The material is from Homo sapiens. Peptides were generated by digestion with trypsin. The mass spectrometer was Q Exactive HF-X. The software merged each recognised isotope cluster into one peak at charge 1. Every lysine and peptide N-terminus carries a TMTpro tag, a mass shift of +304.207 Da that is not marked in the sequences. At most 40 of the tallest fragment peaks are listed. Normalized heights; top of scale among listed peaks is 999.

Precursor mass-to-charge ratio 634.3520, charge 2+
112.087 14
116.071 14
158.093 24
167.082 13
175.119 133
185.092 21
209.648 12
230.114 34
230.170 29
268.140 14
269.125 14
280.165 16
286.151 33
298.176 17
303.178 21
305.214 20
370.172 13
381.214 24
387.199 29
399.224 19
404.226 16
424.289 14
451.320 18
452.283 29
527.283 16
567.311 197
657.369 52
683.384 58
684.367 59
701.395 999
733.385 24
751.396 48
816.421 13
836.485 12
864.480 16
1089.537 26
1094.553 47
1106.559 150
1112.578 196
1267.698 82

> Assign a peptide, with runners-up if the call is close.
FDPSLTQR
ID confidence: 99%
Also possible: nothing close

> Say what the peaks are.
175.119: y1; 303.178: y2; 404.226: y3; 701.395: y6; 816.421: y7; 452.283: b1; 567.311: b2; 751.396: b4; 864.480: b5; 158.093: y1-NH3; 286.151: y2-NH3; 387.199: y3-NH3; 683.384: y6-H2O; 684.367: y6-NH3; 733.385: b4-H2O; 424.289: a1; 836.485: a5; 1267.698: prec; 167.082: internal PS-H2O; 185.092: internal PS; 230.114: internal TQ; 280.165: internal PSL-H2O; 298.176: internal PSL; 399.224: internal PSLT; 527.283: internal PSLTQ; 112.087: imm(R-NH3); 305.214: intact tag

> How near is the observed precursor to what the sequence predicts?
Computed m/z 634.3519, giving +0.1 ppm error.

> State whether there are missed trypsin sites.
Missed cleavages: none.

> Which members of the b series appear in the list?
b1, b2, b4 and b5.

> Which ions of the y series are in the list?
y1, y2, y3, y6 and y7.